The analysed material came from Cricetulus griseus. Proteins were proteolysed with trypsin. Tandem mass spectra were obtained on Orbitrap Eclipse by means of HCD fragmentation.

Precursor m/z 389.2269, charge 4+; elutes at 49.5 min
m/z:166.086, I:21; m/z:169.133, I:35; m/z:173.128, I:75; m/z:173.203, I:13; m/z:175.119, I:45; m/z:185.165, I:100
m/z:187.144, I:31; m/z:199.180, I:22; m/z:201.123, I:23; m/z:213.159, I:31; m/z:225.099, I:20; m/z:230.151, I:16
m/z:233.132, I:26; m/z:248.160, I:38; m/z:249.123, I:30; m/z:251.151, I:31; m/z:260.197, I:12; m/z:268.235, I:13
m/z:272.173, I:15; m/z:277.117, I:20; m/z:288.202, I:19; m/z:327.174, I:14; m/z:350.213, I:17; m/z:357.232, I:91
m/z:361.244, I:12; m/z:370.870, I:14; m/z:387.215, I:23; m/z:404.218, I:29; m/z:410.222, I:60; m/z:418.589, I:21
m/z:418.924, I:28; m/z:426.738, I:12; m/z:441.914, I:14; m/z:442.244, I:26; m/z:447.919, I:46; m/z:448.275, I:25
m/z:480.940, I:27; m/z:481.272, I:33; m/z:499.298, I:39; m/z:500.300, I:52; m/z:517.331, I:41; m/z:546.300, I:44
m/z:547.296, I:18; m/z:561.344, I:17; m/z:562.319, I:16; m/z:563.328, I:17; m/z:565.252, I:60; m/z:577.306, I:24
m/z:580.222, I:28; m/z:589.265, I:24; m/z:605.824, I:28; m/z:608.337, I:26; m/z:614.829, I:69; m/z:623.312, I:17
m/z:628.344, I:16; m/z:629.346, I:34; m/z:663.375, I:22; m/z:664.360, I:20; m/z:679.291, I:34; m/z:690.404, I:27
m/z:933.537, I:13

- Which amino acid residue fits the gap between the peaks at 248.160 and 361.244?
  The interval measures 113.084 and matches leucine or isoleucine (L/I), residue mass 113.084.

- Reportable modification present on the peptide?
  None to report.

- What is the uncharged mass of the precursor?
  With 1.00728 as the proton mass, (m/z − 1.00728) × 4 = 1552.878 Da.

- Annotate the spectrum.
  185.17  a2
213.16  b2
230.15  y2-H2O
248.16  y2
361.24  y3
410.22  y11³⁺
447.92  y12³⁺
448.28  y4
480.94  y13³⁺
481.27  y13³⁺+i
546.30  y10²⁺
605.82  y11-H2O²⁺
614.83  y11²⁺
690.40  y6

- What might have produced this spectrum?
  IVLHSADKELSLTK
Conf.: 99%
Close rivals: -

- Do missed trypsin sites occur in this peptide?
  Uncut after K8; total 1.

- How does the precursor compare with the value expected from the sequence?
  The expected m/z is 389.2279, making the error -2.5 ppm.